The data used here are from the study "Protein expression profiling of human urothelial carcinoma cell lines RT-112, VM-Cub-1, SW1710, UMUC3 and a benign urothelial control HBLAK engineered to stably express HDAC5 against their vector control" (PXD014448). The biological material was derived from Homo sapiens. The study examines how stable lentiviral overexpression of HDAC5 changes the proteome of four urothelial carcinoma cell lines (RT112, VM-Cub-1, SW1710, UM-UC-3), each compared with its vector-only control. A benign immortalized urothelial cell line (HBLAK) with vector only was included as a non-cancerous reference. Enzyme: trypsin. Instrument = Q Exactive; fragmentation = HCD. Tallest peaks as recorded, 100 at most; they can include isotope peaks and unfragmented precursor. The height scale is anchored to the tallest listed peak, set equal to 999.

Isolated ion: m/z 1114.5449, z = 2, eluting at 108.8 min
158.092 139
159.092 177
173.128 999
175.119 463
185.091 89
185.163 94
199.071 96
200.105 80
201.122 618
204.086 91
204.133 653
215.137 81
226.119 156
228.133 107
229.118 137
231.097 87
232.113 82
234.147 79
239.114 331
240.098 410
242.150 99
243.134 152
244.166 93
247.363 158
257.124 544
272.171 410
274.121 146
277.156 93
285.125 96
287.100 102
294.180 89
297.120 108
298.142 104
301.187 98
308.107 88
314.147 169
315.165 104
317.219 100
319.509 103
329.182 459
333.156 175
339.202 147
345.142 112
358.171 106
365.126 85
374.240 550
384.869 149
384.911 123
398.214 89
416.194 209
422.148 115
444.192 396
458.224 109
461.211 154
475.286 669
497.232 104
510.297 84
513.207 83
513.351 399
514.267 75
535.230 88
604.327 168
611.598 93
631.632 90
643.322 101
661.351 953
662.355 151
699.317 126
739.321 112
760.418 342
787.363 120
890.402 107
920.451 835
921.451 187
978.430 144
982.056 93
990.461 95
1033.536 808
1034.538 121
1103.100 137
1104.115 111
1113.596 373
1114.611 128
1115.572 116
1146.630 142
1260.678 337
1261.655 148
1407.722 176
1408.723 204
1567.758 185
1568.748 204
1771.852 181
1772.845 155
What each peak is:
204.133: y2 +GK
317.219: y3 +I
374.240: y4 +G
475.286: y5 +T
604.327: y6 +E
661.351: y7 +G
760.418: y8 +V
920.451: y9 +C[+57.0215]
1033.536: y10 +L
1146.630: y11 +I
1260.678: y12 +N
1407.722: y13 +F
1771.852: y16 +GFC[+57.0215]
201.122: b2 +SI
329.182: b3 +Q
514.267: b5 +QG
1567.758: b13
497.232: b5-NH3
643.322: b6-H2O
173.128: a2
301.187: a3
228.133: int NI
231.097: int ET
242.150: int IQ
257.124: int QQ
274.121: int LC[+57.0215]
308.107: int FC[+57.0215]
314.147: int QQG
333.156: int QGF
345.142: int GETG
365.126: int GFC[+57.0215]
422.148: int C[+57.0215]FN
461.211: int QQGF
535.230: int C[+57.0215]FNI
662.355: y7+i
921.451: y9+i
1034.538: y10+i
1408.723: y13+i
1772.845: y16+i
Putative peptide: SIQQGFC[+57.0215]FNILC[+57.0215]VGETGIGK (0.99)
Modifications: carbamidomethylation on C7 and carbamidomethylation on C12 | Elemental formula: C97H154N26O30S2 | Precursor error: -0.6 ppm | Cleavages seen: 16 of 19 | Organism: Homo sapiens | Residues the ladder does not order: S1-I2, F6-C7, G19-K20